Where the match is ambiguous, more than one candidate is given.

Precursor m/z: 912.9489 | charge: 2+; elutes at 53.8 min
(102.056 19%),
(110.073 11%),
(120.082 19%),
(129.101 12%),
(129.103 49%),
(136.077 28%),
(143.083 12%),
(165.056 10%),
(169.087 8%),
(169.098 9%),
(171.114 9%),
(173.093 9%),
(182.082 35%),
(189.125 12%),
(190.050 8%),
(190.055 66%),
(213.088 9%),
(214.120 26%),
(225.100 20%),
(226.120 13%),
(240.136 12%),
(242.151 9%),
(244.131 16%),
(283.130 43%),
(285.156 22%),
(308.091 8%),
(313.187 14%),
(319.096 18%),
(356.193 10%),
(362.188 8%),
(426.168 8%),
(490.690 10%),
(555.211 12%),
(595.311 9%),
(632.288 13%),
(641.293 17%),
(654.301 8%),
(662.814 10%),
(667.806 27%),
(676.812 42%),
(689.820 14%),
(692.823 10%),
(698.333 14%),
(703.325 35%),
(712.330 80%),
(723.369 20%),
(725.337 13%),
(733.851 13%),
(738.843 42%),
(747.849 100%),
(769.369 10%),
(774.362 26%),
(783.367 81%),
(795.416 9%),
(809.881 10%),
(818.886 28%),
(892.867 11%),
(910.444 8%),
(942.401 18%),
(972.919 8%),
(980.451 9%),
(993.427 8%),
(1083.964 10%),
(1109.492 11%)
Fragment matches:
189.125 → y2 +VA
190.055 → b1 +[Acetyl]-M[Oxidation]
319.096 → b2 +E
980.451 → b8
1109.492 → b9 +E
641.293 → b11^2+ +TA
676.812 → b12^2+ +A
712.330 → b13^2+ +A
747.849 → b14^2+ +A
783.367 → b15^2+ +A
818.886 → b16^2+ +A
171.114 → y2-H2O
242.151 → y3-H2O
313.187 → y4-H2O
632.288 → b11-H2O^2+
667.806 → b12-H2O^2+
703.325 → b13-H2O^2+
738.843 → b14-H2O^2+
774.362 → b15-H2O^2+
809.881 → b16-H2O^2+
143.083 → int. AA
173.093 → int. TA
214.120 → int. AAA
244.131 → int. KD
285.156 → int. AAAA
102.056 → E immonium
110.073 → H immonium
ID: [Acetyl]-M[Oxidation]EPLHKDAETAAAAAAVA (prob. 0.99)
PTMs: acetylation on the N-terminus and oxidation on M1 | Chemical formula: C77H125N21O28S | Monoisotopic mass: 1823.8724 Da | Precursor mass error: +6.0 ppm | Order taken from the database: P3-A8, T10-A11, V17-A18

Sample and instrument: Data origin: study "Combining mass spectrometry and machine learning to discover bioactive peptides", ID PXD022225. This one is from Mus musculus. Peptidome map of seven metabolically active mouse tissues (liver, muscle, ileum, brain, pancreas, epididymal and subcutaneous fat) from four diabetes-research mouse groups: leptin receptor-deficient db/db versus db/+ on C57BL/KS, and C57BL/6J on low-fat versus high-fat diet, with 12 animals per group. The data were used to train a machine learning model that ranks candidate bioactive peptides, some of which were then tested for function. Recorded for this sample: material: brain; strain: C57BL/KS; genotype: Lepr db/+; health: lean control; time: age 15 weeks. A protease was not used on the sample before the peptides were measured. Peptides were fragmented with HCD.